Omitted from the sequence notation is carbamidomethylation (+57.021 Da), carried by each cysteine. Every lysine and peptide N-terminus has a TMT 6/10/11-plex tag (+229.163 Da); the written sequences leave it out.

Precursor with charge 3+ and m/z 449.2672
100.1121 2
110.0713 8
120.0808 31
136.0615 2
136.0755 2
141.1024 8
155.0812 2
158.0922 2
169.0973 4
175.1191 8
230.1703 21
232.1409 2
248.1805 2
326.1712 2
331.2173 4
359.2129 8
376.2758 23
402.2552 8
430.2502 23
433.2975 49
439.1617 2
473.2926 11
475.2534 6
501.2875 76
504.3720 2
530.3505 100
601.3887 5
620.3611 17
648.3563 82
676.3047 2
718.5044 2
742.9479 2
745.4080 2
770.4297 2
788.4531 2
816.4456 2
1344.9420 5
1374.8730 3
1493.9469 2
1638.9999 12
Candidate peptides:
1) EAAFPAPGK (prob. 99%)
Elemental formula: C57[13C]8H102N12[15N]2O16
Explained intensity: 87%
Backbone bonds with an ion: 8 of 8
Protein match: DENN domain-containing protein 2D (DENND2D, Q9H6A0)
Residues: 193-201
Neutral mass: 1344.780 Da
Fragment assignments: 120.08 = F immonium, 141.10 = internal PA-28, 155.08 = internal PG, 169.10 = internal PA, 230.17 = tag ion, 331.22 = a1, 359.21 = b1, 376.28 = y1, 402.26 = a2, 430.25 = b2, 433.30 = y2, 473.29 = a3, 501.29 = b3, 530.35 = y3, 601.39 = y4, 620.36 = a4, 648.36 = b4, 745.41 = b5, 788.45 = a6, 816.45 = b6

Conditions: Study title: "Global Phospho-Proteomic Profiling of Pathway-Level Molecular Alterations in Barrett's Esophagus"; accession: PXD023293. This one is from Homo sapiens. Sample details: material: esophageal biopsy; multiplexed: Barrett's esophagus, paired adjacent normal and non-Barrett's control biopsies. Digestion protease: trypsin. Acquired on Q Exactive HF-X. Fragment peaks have been charge-reduced to 1+ wherever their charge could be determined.